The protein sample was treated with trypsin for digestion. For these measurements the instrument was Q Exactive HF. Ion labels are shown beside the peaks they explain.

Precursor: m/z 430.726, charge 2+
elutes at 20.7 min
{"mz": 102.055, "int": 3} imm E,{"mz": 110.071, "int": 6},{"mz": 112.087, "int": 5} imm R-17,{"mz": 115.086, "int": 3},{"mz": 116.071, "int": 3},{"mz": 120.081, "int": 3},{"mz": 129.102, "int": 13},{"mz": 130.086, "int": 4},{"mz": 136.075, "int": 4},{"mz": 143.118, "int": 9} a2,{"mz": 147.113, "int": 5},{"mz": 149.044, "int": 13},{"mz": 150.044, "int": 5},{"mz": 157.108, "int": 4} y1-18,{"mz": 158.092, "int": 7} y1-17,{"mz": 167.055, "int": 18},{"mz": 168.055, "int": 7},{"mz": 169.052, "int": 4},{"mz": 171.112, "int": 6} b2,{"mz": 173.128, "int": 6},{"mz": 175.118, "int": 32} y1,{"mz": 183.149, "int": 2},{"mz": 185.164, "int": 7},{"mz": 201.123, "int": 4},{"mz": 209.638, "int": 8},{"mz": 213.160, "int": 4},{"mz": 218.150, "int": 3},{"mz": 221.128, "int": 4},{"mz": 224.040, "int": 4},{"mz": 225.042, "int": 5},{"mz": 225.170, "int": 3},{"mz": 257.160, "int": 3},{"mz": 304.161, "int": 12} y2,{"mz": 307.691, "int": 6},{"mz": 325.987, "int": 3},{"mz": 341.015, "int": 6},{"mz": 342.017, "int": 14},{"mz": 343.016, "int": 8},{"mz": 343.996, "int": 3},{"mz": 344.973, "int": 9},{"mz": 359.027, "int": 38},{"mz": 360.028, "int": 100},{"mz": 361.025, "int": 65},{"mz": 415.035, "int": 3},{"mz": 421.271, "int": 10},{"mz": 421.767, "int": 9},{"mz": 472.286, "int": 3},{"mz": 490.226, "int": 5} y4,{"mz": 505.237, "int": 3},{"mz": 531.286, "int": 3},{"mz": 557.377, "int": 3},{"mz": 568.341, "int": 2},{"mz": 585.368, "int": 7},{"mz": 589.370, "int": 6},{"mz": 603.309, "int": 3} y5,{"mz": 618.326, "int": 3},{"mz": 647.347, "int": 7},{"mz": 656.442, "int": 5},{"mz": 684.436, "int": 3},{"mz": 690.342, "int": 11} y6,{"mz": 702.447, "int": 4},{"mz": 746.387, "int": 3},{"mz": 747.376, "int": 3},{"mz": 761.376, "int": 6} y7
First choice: VASLADER - 0.99
Modified residues: none | Calculated mass: 859.4399 Da | Bond coverage: 6 of 7 | Stretches of unproven order: A5-D6